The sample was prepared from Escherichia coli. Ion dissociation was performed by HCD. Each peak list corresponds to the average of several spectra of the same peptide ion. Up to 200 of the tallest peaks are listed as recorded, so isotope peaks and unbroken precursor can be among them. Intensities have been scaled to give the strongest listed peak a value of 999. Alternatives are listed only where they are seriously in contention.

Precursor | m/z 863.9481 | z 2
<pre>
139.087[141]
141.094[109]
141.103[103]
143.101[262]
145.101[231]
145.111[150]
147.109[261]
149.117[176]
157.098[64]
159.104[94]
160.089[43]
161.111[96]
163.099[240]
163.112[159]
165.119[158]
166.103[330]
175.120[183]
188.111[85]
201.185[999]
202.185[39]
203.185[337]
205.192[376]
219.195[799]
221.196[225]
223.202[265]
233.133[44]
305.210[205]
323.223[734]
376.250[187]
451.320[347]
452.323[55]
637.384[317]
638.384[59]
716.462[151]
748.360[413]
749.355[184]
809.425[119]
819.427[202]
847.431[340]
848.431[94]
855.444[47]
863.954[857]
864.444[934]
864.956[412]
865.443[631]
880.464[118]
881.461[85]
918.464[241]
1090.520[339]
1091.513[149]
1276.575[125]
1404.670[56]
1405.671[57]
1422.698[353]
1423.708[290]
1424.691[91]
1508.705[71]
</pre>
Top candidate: (+304.21)-C(+39.99)VSNVAGDGEK(+304.21) (99%)
PTMs: an iTRAQ 8-plex tag on the N-terminus, cyclised carbamidomethylation on C1 and an iTRAQ 8-plex tag on K11 | Share of listed intensity explained: 44% | Bond coverage: 5 of 10 | Source protein: Isoleucine--tRNA ligase (ileS, P00956) | Position in protein: 924-934
Fragment ions:
* 451.320 = y1
* 637.384 = y3
* 809.425 = y5
* 880.464 = y6
* 748.360 = b4
* 847.431 = b5
* 918.464 = b6
* 1090.520 = b8
* 1276.575 = b10
* 819.427 = a5
* 855.444 = p-NH3++
* 863.954 = p++
* 305.210 = whole tag
* 452.323 = y1 M+1
* 638.384 = y3 M+1
* 749.355 = b4 M+1
* 848.431 = b5 M+1
* 864.444 = p++ M+1
* 864.956 = p++ M+2
* 865.443 = p++ M+3
* 881.461 = y6 M+1
* 1091.513 = b8 M+1